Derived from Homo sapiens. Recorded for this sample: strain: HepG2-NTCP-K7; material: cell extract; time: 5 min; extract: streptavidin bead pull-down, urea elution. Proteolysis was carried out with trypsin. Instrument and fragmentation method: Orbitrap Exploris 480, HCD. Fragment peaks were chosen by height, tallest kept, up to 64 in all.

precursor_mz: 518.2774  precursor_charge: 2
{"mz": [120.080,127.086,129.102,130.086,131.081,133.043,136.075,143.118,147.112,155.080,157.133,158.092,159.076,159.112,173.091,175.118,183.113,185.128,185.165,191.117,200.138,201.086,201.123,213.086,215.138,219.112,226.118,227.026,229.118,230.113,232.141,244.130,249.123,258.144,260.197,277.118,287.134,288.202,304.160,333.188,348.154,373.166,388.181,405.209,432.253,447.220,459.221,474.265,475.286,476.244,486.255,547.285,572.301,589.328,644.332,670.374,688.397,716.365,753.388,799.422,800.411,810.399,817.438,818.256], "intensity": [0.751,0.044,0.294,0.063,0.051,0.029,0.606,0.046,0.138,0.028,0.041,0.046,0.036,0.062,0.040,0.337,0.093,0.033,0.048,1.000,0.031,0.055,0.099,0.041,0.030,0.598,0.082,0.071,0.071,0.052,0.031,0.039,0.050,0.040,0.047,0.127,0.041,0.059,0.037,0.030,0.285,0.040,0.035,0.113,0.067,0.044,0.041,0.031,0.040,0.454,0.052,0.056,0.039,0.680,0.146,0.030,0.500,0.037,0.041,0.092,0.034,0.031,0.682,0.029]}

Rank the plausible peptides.
1. AFEVIATER (very high, 99%)

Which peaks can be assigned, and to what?
immonium F = 120.08 | int AT-H2O = 155.08 | int IA-CO = 157.13 | y(1)-NH3 = 158.09 | int AT = 173.09 | y(1) = 175.12 | int IA = 185.13 | a(2) = 191.12 | int EV-CO = 201.12 | b(2) = 219.11 | int EV = 229.12 | y(4)-NH3²⁺ = 230.11 | int FE-CO = 249.12 | int FE = 277.12 | y(2)-NH3 = 287.13 | y(2) = 304.16 | b(3) = 348.15 | y(3)-NH3 = 388.18 | y(3) = 405.21 | b(4) = 447.22 | y(4)-NH3 = 459.22 | y(4) = 476.24 | y(5)-NH3 = 572.30 | y(5) = 589.33 | y(6) = 688.40 | y(7)-H2O = 799.42 | y(7)-NH3 = 800.41 | y(7) = 817.44
Looks chimeric with: KTHIQDNHDGTYTVAYVPDVTGR (5+, m/z 518.26): y(2) = 232.14 | y(3) = 333.19 | y(4) = 432.25 | y(5) = 547.29 | y(6) = 644.33